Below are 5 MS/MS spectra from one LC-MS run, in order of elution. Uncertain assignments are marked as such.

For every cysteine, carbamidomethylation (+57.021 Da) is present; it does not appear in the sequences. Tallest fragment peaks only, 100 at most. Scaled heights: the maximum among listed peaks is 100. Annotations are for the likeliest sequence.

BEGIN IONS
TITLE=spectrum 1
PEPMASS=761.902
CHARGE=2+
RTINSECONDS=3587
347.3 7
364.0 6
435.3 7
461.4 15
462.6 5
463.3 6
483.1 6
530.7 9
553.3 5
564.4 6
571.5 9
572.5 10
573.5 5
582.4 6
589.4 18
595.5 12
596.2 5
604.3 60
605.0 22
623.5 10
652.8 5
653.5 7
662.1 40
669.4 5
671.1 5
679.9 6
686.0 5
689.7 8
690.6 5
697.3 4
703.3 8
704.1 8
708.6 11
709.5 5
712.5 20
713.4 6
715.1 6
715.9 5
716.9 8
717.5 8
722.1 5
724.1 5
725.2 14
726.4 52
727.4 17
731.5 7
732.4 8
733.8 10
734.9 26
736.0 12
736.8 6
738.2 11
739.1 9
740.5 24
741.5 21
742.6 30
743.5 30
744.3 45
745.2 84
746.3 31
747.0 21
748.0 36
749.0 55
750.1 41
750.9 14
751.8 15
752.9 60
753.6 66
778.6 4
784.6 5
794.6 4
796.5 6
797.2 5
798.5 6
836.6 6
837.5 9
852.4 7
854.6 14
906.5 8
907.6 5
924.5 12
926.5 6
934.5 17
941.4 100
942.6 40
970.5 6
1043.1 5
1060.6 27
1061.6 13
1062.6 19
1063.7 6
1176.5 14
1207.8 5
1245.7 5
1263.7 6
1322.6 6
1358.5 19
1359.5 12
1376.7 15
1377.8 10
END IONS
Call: no reliable match

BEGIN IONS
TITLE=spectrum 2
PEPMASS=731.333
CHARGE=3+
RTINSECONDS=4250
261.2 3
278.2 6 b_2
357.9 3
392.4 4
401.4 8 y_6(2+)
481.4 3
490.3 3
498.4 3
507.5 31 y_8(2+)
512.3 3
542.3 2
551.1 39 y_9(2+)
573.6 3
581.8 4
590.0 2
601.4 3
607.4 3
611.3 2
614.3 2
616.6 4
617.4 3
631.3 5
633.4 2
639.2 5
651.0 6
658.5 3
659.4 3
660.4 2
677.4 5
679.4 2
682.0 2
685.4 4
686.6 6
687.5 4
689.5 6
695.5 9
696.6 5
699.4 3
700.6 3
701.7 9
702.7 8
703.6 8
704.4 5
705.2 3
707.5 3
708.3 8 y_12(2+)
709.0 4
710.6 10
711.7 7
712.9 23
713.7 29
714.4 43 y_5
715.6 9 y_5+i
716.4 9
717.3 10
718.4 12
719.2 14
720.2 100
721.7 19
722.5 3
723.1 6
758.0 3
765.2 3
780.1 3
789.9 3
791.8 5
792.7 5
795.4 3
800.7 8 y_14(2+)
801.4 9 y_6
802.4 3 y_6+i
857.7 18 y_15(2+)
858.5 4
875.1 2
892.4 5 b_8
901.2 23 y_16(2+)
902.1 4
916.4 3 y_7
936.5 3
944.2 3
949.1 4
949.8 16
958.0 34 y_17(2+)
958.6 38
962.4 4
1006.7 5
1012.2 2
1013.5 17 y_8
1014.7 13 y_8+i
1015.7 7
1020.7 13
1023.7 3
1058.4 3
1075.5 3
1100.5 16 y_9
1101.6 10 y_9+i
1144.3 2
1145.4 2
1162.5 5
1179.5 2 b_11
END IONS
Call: YNNSNQGNSISPDSPWFHK (99%)
Intensity explained: 35%
Bonds covered: 11 of 18

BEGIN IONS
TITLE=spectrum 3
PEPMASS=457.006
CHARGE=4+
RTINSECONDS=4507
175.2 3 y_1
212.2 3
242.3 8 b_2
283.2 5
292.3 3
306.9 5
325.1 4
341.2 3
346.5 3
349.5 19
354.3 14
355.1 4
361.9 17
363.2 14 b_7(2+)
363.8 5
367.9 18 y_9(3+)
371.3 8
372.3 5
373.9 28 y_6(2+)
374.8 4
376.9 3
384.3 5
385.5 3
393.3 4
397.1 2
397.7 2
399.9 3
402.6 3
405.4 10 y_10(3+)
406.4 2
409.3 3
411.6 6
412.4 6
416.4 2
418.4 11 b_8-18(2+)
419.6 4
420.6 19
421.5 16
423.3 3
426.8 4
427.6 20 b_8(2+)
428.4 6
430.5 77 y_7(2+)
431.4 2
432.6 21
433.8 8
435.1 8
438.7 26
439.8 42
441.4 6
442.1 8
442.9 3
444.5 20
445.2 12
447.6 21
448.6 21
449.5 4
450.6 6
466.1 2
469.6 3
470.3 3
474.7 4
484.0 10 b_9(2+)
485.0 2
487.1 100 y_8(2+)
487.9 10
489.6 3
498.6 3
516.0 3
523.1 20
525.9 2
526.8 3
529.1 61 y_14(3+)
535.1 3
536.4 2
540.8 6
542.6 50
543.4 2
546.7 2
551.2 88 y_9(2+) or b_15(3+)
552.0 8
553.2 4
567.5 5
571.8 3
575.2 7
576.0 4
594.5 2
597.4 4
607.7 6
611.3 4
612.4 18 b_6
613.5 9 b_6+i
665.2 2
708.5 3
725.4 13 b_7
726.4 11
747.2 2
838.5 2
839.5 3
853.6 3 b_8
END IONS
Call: LKPASDIQILYDHGVR (99%)
Intensity explained: 45%
Bonds covered: 7 of 15

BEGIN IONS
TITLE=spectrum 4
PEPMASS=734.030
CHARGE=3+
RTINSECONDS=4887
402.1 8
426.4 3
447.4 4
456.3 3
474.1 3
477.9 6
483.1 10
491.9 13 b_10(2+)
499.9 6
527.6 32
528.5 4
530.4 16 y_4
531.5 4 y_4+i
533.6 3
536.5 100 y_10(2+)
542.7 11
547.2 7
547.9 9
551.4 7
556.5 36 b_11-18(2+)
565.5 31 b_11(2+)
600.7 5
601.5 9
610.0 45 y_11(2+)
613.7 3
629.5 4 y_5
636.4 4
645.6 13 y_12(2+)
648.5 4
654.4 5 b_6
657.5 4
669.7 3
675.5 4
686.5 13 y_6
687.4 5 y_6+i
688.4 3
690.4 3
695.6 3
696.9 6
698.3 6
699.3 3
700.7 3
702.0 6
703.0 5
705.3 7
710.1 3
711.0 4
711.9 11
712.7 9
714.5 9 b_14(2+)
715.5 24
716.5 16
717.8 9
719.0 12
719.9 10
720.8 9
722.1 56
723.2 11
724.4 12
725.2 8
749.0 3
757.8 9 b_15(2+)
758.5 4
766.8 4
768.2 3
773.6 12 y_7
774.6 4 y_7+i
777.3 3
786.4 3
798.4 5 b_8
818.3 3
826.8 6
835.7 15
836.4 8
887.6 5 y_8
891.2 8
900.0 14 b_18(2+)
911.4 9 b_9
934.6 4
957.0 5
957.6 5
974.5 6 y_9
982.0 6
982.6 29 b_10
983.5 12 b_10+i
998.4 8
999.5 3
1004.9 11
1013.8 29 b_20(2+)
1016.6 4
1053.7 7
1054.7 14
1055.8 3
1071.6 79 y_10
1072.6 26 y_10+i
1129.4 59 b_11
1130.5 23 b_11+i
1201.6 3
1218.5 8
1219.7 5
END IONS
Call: DSHNSIGSIAFPSNSGVQNIR (99%)
Intensity explained: 54%
Bonds covered: 13 of 20

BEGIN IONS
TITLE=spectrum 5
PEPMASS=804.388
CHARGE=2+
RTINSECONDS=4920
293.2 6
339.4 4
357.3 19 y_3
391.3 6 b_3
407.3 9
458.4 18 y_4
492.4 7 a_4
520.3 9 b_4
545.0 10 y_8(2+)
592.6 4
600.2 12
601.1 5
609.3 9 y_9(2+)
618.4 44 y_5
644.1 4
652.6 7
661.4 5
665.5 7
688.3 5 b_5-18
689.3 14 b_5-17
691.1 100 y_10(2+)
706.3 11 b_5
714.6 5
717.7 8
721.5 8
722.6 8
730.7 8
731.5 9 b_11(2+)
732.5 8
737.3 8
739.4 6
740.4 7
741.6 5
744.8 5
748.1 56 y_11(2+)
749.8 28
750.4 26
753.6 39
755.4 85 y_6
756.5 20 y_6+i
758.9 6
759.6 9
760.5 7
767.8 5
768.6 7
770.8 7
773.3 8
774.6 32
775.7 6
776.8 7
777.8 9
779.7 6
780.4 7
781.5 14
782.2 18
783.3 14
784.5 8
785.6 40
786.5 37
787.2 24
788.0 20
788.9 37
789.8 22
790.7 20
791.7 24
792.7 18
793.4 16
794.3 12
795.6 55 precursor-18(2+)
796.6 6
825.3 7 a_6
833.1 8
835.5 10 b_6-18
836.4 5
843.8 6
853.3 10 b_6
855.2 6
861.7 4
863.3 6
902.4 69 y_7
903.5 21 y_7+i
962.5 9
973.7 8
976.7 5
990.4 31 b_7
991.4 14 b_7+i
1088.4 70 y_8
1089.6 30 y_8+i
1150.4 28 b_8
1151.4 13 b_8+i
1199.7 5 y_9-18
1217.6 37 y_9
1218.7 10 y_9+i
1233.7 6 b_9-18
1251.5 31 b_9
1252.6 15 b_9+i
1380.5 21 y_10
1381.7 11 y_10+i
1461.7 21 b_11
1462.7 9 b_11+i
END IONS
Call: INYEWFHCTPIK (99%)
Intensity explained: 56%
Bonds covered: 10 of 11

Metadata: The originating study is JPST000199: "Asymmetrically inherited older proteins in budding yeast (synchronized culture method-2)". The sample was taken from Saccharomyces cerevisiae. Experimental condition: run type: fraction series; material: daughter cells; time: one synchronized cell cycle from virgin G1 cells; fraction: 16. The protein sample was treated with trypsin for digestion. MS instrument: LTQ Orbitrap. Fragment tolerance: 0.5 m/z.